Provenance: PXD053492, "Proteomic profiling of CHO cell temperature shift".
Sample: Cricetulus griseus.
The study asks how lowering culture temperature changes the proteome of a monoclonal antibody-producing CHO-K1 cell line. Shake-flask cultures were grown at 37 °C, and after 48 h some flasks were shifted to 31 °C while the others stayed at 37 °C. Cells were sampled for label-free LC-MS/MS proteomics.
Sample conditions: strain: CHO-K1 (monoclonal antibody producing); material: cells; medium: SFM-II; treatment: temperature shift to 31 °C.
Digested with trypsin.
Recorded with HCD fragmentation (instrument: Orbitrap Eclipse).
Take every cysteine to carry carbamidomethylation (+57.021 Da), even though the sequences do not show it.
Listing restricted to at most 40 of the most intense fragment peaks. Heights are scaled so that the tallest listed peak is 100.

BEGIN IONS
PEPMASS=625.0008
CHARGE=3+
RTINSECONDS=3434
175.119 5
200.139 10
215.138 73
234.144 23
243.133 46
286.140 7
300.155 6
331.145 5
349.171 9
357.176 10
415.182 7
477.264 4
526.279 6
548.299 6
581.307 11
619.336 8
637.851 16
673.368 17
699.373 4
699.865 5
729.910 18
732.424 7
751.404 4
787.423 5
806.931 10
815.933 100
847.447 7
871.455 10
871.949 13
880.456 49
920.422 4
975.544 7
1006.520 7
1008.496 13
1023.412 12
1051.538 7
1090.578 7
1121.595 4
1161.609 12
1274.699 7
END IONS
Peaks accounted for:
* 234.144 = y2
* 349.171 = y3
* 477.264 = y4
* 548.299 = y5
* 619.336 = y6
* 732.424 = y7
* 847.447 = y8
* 975.544 = y9
* 1090.578 = y10
* 1161.609 = y11
* 581.307 = y11++
* 1274.699 = y12
* 637.851 = y12++
* 673.368 = y13++
* 729.910 = y14++
* 787.423 = y15++
* 815.933 = y16++
* 880.456 = y17++
* 243.133 = b2
* 300.155 = b3
* 415.182 = b4
* 806.931 = y16-H2O++
* 871.455 = y17-H2O++
* 871.949 = y17-NH3++
* 215.138 = a2
* 200.139 = int. AK
* 286.140 = int. GDL
* 357.176 = int. GDLA
Putative IDs:
#1 LEGDLALADKDLAAKDSK (99%)
Mods: none
Chemical formula: C80H137N21O30
Calculated monoisotopic mass: 1871.9840 Da
Matched intensity: 87%
Backbone bonds with an ion: 16 of 17
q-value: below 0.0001
From protein: Protein AHNAK2 isoform X2 (Ahnak2, A0A9J7FZR3)
Precursor neutral mass: 1871.981 Da
Order not fixed by the main ion series: S17-K18